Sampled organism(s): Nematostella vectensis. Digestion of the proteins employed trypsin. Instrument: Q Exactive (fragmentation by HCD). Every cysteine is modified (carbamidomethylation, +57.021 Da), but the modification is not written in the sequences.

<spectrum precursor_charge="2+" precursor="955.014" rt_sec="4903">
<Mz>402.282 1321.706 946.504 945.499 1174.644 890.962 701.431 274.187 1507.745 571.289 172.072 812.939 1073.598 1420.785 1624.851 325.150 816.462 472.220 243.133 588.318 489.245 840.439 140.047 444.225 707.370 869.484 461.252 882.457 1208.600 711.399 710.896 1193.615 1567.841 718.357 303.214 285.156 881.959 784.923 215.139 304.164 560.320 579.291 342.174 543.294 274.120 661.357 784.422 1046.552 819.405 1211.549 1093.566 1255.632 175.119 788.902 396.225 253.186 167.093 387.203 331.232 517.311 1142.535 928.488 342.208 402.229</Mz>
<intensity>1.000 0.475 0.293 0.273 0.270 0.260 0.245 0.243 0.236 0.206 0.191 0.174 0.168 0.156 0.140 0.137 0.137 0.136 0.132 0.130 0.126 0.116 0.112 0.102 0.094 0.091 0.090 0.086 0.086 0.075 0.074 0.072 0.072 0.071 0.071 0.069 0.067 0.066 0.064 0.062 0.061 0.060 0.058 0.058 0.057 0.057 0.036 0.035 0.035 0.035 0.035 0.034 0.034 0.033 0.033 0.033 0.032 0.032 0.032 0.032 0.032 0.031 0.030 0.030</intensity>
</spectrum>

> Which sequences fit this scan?
GNIGFVFTKEDLADVRK
Chance of being right: 0.99
Other contenders: n/a

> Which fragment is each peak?
y2 at 303.214; y3 at 402.282; y4 at 517.311; y6 at 701.431; y7 at 816.462; y8 at 945.499; y9 at 1073.598; y10 at 1174.644; y11 at 1321.706; y11(2+) at 661.357; y12 at 1420.785; y12(2+) at 710.896; y13 at 1567.841; y13(2+) at 784.422; y14 at 1624.851; y14(2+) at 812.939; y15(2+) at 869.484; b2 at 172.072; b3 at 285.156; b4 at 342.174; b5 at 489.245; b6 at 588.318; b10 at 1093.566; b11 at 1208.600; b14 at 1507.745; b16(2+) at 881.959; y8-NH3 at 928.488; b4-NH3 at 325.150; b5-NH3 at 472.220; b6-NH3 at 571.289; b7-NH3 at 718.357; b8-NH3 at 819.405; a5 at 461.252; a6 at 560.320; prec-NH3(2+) at 946.504; int(GFV) at 304.164; y12(2+) M+1 at 711.399; y13(2+) M+1 at 784.923; b16(2+) M+1 at 882.457

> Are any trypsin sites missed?
The chain stayed uncut after K9 and R16, which makes 2.

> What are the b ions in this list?
b2, b3, b4, b5, b6, b10, b11, b14 and b16.